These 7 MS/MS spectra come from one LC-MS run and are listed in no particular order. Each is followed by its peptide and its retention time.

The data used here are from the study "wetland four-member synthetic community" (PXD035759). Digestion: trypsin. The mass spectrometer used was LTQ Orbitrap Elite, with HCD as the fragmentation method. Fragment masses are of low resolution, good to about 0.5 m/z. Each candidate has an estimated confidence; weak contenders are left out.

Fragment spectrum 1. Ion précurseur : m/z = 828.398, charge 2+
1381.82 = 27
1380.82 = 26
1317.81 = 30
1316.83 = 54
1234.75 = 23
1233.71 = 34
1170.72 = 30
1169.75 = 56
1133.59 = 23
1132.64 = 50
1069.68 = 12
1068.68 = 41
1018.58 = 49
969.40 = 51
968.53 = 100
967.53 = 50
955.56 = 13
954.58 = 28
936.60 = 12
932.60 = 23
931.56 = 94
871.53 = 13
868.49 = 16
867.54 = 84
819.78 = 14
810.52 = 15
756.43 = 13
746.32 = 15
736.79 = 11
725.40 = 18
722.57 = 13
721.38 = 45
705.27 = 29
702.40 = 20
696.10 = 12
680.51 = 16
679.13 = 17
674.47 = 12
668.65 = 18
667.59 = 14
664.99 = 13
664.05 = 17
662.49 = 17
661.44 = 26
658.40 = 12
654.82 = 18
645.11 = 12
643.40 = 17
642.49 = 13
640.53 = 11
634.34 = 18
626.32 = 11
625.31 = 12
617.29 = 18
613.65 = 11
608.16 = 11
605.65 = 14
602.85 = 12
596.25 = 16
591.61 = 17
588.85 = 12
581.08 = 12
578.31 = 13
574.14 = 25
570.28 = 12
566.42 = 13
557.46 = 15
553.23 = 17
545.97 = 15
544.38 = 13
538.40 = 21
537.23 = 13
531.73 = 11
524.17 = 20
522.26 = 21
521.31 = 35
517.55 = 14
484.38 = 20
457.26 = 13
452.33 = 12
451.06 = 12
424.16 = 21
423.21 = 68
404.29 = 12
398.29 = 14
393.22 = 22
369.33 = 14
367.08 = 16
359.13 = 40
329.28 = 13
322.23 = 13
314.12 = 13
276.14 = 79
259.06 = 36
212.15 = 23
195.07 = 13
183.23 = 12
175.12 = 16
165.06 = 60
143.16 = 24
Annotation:
175.12 → y1
322.23 → y2
393.22 → y3
521.31 → y4
634.34 → y5
721.38 → y6
931.56 → y8
1018.58 → y9
1132.64 → y10
1233.71 → y11
1380.82 → y12
276.14 → b2
423.21 → b3
524.17 → b4
725.40 → b6
259.06 → b2-NH3
424.16 → b3 13C
722.57 → y6 13C
932.60 → y8 13C
1133.59 → y10 13C
1234.75 → y11 13C
1381.82 → y12 13C
Suggested sequence: M[Oxidation]QFTNSPISIQAM[Oxidation]R
Probability correct: 99%
Retention time: 29.0 min

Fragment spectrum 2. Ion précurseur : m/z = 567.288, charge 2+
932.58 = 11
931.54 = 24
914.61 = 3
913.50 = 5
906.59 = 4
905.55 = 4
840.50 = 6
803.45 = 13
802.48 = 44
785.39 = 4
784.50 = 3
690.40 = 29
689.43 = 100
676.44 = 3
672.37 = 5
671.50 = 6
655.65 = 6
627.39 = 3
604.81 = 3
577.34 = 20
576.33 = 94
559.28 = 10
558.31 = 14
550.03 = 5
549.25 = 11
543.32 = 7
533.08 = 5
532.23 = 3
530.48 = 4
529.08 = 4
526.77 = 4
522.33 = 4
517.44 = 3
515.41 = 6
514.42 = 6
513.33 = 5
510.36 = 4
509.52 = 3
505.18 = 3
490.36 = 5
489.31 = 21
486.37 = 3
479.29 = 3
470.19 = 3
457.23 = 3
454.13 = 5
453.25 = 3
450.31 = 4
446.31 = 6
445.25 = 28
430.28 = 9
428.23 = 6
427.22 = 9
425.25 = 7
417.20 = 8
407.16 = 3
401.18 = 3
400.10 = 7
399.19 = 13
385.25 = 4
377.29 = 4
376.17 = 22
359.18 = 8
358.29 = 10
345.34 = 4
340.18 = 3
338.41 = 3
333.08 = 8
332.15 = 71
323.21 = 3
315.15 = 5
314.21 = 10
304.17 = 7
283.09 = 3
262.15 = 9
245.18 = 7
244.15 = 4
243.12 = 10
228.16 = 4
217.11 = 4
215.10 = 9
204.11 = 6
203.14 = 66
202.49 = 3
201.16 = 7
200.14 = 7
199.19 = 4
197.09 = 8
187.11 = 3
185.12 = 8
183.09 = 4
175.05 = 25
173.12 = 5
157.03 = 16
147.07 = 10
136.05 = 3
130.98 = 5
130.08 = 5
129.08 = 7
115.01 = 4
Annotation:
147.07 → y1
262.15 → y2
376.17 → y3
489.31 → y4
576.33 → y5
689.43 → y6
802.48 → y7
931.54 → y8
203.14 → b2
332.15 → b3
445.25 → b4
245.18 → y2-NH3
358.29 → y3-H2O
784.50 → y7-H2O
913.50 → y8-H2O
185.12 → b2-H2O
314.21 → b3-H2O
427.22 → b4-H2O
627.39 → b6-H2O
175.05 → a2
304.17 → a3
417.20 → a4
377.29 → y3 13C
446.31 → b4 13C
490.36 → y4 13C
577.34 → y5 13C
690.40 → y6 13C
803.45 → y7 13C
932.58 → y8 13C
Suggested sequence: SDELLSLNDK
Probability correct: 99%
Retention time: 29.1 min

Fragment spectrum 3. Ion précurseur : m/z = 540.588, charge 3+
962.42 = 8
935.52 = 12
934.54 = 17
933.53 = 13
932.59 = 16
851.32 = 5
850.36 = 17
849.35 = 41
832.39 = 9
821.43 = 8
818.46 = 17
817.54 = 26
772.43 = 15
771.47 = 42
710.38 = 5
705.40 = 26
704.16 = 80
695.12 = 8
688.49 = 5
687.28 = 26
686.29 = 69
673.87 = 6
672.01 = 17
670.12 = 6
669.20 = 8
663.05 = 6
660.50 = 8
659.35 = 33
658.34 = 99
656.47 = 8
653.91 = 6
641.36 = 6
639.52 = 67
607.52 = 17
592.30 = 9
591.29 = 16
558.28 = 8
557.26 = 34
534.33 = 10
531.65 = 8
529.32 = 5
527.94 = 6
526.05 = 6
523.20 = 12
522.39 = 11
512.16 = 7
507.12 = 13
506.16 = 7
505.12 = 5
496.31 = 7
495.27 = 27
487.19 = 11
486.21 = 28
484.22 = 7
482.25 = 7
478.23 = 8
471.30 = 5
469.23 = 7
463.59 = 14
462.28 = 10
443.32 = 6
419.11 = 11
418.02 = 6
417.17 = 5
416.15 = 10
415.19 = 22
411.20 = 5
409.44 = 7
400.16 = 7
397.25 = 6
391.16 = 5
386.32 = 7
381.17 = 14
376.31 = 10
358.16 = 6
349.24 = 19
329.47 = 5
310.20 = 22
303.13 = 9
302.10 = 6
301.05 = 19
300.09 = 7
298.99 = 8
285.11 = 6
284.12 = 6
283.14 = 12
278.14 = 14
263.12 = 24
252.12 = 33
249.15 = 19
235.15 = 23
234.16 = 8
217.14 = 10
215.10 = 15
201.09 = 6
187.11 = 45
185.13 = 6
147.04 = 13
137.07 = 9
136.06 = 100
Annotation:
147.04 → y1
310.20 → y2
381.17 → y3
495.27 → y4
658.34 → y5
771.47 → y6
386.32 → y6++
934.54 → y7
252.12 → b2
415.19 → b3
486.21 → b4
557.26 → b5
686.29 → b6
849.35 → b7
962.42 → b8
478.23 → y4-NH3
234.16 → b2-H2O
397.25 → b3-H2O
469.23 → b4-NH3
136.06 → imm(Y)
487.19 → b4 13C
496.31 → y4 13C
558.28 → b5 13C
659.35 → y5 13C
687.28 → b6 13C
772.43 → y6 13C
850.36 → b7 13C
935.52 → y7 13C
Suggested sequence: NHYAAEYIYNAYK
Probability correct: 99%
Retention time: 42.0 min

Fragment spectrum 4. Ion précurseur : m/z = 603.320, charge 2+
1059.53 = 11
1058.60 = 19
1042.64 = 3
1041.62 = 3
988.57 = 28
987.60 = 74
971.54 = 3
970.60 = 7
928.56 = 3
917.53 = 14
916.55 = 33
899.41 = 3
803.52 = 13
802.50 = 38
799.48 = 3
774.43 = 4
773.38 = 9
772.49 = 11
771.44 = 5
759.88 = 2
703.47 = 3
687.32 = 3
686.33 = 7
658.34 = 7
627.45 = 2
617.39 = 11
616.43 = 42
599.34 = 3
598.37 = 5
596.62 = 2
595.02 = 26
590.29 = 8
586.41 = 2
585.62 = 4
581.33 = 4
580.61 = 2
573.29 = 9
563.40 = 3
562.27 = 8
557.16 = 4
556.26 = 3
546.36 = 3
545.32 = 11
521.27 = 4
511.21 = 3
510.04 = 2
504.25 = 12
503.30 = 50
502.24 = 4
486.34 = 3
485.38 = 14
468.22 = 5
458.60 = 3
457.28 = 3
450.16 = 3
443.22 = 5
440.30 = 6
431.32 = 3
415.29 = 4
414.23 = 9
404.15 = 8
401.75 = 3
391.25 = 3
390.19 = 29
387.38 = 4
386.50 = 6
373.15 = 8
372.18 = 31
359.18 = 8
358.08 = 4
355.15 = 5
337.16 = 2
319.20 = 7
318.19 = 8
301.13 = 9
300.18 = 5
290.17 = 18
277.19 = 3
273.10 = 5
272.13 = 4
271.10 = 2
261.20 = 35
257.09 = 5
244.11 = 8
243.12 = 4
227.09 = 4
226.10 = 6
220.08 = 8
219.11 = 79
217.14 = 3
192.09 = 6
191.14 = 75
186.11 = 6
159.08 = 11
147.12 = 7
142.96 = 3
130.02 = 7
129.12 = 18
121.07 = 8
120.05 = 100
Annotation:
147.12 → y1
261.20 → y2
390.19 → y3
503.30 → y4
616.43 → y5
802.50 → y6
916.55 → y7
987.60 → y8
1058.60 → y9
219.11 → b2
290.17 → b3
404.15 → b4
590.29 → b5
703.47 → b6
129.12 → y1-H2O
244.11 → y2-NH3
372.18 → y3-H2O
598.37 → y5-H2O
272.13 → b3-H2O
573.29 → b5-NH3
686.33 → b6-NH3
799.48 → b7-NH3
928.56 → b8-NH3
191.14 → a2
562.27 → a5
485.38 → y4-H2O or y8-H2O++
159.08 → imm(W)
391.25 → y3 13C
504.25 → y4 13C
617.39 → y5 13C
687.32 → b6-NH3 13C
803.52 → y6 13C
917.53 → y7 13C
988.57 → y8 13C
Suggested sequence: FAANWIIENK
Probability correct: 99%
Retention time: 38.6 min

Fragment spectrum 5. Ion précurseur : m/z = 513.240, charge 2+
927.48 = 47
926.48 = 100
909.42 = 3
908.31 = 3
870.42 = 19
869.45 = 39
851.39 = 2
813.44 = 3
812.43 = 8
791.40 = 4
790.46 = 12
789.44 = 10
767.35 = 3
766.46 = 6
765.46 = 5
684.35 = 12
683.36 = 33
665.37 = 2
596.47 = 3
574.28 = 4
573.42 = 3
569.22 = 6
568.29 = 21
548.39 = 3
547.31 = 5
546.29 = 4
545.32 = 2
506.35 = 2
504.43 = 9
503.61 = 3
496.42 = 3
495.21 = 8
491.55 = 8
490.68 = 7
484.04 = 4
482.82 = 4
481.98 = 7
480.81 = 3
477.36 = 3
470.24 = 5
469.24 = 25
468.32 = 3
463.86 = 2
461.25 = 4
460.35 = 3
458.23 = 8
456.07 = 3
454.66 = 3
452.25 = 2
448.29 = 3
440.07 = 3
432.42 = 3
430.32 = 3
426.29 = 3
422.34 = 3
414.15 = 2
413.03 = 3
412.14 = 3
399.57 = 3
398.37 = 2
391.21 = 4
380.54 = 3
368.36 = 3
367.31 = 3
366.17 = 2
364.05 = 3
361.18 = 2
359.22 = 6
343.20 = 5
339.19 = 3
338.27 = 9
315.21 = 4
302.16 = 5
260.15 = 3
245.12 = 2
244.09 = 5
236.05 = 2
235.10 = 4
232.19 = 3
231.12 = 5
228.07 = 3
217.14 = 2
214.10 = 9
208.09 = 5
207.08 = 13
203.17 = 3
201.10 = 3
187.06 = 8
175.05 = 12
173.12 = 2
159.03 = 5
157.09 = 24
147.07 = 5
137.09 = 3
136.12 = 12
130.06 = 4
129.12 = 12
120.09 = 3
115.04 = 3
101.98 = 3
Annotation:
175.05 → y1
338.27 → y2
469.24 → y3
568.29 → y4
683.36 → y5
812.43 → y6
869.45 → y7
926.48 → y8
157.09 → b2
214.10 → b3
343.20 → b4
458.23 → b5
452.25 → y3-NH3
665.37 → y5-H2O
129.12 → a2
504.43 → p-H2O++
136.12 → imm(Y)
470.24 → y3 13C
569.22 → y4 13C
684.35 → y5 13C
813.44 → y6 13C
870.42 → y7 13C
927.48 → y8 13C
Suggested sequence: VGGEDVMYR
Probability correct: 99%
Retention time: 17.6 min

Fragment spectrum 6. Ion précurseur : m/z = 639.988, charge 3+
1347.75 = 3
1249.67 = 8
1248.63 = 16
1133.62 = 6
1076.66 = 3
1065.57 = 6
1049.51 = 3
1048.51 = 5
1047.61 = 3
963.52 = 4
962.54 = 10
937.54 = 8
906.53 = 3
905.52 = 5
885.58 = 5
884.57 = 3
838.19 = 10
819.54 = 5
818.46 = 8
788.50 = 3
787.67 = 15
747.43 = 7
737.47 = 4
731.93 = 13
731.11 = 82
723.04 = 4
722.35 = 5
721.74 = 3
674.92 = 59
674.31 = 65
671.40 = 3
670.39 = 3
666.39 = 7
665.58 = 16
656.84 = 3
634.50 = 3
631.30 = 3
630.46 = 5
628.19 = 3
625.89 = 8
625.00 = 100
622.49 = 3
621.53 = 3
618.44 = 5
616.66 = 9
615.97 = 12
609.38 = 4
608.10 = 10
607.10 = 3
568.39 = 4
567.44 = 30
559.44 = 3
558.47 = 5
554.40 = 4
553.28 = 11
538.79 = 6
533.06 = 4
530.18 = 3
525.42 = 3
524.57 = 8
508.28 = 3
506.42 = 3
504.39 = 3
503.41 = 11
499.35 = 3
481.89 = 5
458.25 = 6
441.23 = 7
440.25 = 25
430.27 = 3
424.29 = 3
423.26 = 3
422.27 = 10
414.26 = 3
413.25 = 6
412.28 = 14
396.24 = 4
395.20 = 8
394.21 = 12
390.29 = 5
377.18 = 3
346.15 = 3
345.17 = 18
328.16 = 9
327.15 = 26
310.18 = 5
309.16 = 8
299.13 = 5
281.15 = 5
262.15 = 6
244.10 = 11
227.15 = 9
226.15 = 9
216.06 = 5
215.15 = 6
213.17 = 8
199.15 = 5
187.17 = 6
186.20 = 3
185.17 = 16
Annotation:
262.15 → y2
390.29 → y3
503.41 → y4
618.44 → y5
747.43 → y6
818.46 → y7
905.52 → y8
962.54 → y9
1076.66 → y10
538.79 → y10++
1133.62 → y11
567.44 → y11++
1248.63 → y12
625.00 → y12++
1347.75 → y13
674.31 → y13++
731.11 → y14++
787.67 → y15++
838.19 → y16++
244.10 → b2
345.17 → b3
458.25 → b4
670.39 → b6
615.97 → y12-H2O++
665.58 → y13-H2O++
226.15 → b2-H2O
227.15 → b2-NH3
327.15 → b3-H2O
440.25 → b4-H2O
504.39 → y4 13C
819.54 → y7 13C
906.53 → y8 13C
963.52 → y9 13C
1249.67 → y12 13C
Suggested sequence: ENTIIVDGNGSAEDIKSR
Probability correct: 99%
Retention time: 22.4 min

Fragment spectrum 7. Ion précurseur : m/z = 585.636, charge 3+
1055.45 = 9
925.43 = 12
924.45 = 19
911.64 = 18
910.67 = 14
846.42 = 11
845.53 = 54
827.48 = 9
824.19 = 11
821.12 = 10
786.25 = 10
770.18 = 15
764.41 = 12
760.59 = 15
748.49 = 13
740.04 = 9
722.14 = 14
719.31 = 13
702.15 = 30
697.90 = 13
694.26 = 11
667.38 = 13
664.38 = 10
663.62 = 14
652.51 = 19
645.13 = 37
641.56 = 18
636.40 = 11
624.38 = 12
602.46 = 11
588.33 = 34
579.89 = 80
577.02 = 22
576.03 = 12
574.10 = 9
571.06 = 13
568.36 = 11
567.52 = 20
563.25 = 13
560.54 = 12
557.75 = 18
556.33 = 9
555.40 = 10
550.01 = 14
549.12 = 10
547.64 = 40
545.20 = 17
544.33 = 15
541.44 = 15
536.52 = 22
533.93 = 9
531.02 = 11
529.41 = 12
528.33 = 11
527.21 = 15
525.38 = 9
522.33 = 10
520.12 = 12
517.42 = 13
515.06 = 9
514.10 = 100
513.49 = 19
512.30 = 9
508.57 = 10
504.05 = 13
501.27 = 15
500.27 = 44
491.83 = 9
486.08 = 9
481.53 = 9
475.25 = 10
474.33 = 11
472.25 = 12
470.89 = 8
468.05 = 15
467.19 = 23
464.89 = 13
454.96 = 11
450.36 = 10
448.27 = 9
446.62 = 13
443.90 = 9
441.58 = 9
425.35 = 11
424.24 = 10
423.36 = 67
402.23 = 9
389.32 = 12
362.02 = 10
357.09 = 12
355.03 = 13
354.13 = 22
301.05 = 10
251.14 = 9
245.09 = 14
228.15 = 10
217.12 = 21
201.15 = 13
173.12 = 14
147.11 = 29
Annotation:
147.11 → y1
448.27 → y4
563.25 → y5
845.53 → y8
423.36 → y8++
588.33 → y11++
645.13 → y12++
770.18 → y14++
547.64 → y15+++
217.12 → b2
354.13 → b3
467.19 → b4
667.38 → b6
697.90 → b13++
748.49 → y7 or b14++
579.89 → p-H2O+++
846.42 → y8 13C
Suggested sequence: DTHLISNEPGKDSTIK
Probability correct: 99%
Retention time: 18.7 min